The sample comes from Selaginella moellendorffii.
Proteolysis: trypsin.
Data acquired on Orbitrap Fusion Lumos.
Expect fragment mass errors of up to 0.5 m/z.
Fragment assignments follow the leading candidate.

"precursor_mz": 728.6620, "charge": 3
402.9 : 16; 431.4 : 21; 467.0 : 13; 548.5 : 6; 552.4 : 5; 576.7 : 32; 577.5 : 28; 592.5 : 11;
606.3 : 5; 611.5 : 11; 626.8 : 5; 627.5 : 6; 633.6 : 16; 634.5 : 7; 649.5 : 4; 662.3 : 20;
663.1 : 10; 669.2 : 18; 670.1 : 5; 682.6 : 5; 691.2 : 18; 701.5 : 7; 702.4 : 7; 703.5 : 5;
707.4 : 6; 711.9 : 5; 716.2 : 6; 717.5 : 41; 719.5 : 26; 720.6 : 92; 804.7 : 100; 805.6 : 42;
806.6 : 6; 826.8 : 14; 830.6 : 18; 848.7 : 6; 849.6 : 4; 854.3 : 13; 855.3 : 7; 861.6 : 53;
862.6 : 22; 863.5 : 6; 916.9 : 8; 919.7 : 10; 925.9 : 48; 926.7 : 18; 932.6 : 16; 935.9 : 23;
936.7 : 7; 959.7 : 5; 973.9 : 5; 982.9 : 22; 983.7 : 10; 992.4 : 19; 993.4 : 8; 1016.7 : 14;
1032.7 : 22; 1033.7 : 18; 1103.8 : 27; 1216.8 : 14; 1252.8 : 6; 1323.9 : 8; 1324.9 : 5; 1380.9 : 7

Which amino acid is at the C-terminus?
It is lysine (K).

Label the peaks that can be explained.
  592.5 y5
  707.4 y6 +D
  804.7 y7 +P
  402.9 y7++
  861.6 y8 +G
  431.4 y8++
  932.6 y9 +A
  467.0 y9++
  548.5 y10++ +Y
  576.7 y11++ +G
  633.6 y12++ +I
  669.2 y13++ +A
  826.8 y15++ +WE
  925.9 y17++ +PT
  982.9 y18++ +N
  719.5 b6
  848.7 b7 +E
  919.7 b8 +A
  1032.7 b9 +I
  1252.8 b11 +GY
  662.3 b12++ +A
  1380.9 b13 +G
  691.2 b13++
  701.5 b6-H2O
  830.6 b7-H2O
  805.6 y7 isotope
  862.6 y8 isotope

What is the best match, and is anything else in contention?
GYNPTWEAIGYAGPDPNSM[Oxidation]K
Match confidence: secure, 99%
Other possibilities: none

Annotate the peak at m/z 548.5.
That peak, m/z 548.5, is y10++: the last 10 residues (YAGPDPNSMK), charge 2+.